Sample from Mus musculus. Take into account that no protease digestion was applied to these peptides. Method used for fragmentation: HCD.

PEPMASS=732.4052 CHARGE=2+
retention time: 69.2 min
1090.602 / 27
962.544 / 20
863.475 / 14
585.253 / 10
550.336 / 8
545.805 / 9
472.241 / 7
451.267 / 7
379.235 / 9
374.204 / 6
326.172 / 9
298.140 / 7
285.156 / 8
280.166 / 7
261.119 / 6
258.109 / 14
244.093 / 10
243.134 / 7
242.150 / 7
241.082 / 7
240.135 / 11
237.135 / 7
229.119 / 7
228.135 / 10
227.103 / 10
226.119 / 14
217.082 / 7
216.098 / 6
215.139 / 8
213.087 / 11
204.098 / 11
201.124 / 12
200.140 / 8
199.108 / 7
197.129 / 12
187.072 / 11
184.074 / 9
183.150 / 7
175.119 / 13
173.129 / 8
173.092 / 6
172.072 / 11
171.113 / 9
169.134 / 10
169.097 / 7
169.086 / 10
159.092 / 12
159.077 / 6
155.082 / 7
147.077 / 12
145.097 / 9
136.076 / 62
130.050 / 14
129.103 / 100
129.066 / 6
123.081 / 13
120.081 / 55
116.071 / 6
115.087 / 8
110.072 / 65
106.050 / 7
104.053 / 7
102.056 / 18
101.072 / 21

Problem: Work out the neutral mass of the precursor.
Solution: The neutral mass is 1462.796 Da, from (m/z − 1.00728) × 2.

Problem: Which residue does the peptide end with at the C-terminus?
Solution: Alanine [A].

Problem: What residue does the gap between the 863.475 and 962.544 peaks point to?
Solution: Spacing 99.069 -> valine (V), residue mass 99.068.

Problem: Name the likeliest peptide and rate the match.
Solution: ISIHVGQAGVQIGNA [99%]

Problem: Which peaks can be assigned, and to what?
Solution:
101.072  imm Q
110.072  imm H
173.129  a2
187.072  y2-NH3
201.124  b2
204.098  y2
228.135  int AGV
244.093  y3-NH3
261.119  y3
285.156  int VGQ
374.204  y4
451.267  b4
545.805  b11^2
550.336  b5
863.475  b9
962.544  b10
1090.602  b11